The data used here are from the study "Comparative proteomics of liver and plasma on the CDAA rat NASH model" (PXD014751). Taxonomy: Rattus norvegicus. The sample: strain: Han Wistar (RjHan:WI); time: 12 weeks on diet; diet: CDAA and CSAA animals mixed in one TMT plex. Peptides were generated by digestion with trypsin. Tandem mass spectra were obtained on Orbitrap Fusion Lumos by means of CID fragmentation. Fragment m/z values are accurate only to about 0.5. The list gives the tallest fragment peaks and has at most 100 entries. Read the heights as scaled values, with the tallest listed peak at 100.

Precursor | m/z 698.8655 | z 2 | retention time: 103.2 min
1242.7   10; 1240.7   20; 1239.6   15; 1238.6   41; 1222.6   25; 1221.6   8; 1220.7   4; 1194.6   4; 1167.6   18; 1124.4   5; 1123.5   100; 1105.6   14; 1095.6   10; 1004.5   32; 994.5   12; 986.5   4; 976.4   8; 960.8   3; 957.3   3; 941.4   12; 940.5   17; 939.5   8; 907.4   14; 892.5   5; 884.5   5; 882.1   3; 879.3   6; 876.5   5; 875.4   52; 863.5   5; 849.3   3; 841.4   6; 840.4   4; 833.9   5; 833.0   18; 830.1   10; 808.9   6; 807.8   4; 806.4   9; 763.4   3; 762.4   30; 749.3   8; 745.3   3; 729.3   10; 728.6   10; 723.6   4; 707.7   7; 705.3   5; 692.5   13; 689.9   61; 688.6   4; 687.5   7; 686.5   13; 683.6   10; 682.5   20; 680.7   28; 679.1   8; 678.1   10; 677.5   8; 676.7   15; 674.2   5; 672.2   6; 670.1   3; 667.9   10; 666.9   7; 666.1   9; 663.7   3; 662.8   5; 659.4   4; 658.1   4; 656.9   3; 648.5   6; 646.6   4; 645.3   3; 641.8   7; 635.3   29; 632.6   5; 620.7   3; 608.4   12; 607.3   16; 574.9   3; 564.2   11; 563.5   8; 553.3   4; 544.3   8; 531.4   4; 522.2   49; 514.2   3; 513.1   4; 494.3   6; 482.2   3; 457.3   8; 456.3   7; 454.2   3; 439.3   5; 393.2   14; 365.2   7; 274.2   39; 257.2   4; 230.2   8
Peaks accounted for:
m/z 257.2: y2-NH3
m/z 274.2: y2
m/z 365.2: a1
m/z 393.2: b1
m/z 494.3: a2
m/z 522.2: b2
m/z 607.3: a3
m/z 635.3: b3
m/z 689.9: prec-H2O^2
m/z 692.5: b4
m/z 705.3: y7
m/z 749.3: b5
m/z 762.4: y8
m/z 763.4: y8 iso1
m/z 806.4: b6
m/z 875.4: y9
m/z 876.5: y9 iso1
m/z 907.4: b7
m/z 976.4: b8-H2O
m/z 986.5: y10-H2O
m/z 994.5: b8
m/z 1004.5: y10
m/z 1095.6: a9
m/z 1105.6: b9-H2O
m/z 1123.5: b9
m/z 1124.4: b9 iso1
m/z 1194.6: a10
m/z 1222.6: b10
Match: [+229.1629]-YEIGGGTSEVR (0.99)
Mods: a TMT 6/10/11-plex tag on the N-terminus
Chemical formula: C57[13C]4H98N15[15N]O21
Monoisotopic mass: 1395.7197 Da
Precursor mass error: -2.3 ppm
Protein: Isovaleryl-CoA dehydrogenase, mitochondrial (Ivd, P12007)
Organism: Rattus norvegicus
Precursor neutral mass: 1395.716 Da
Termini: one end was not made by the enzyme
Order taken from the database: none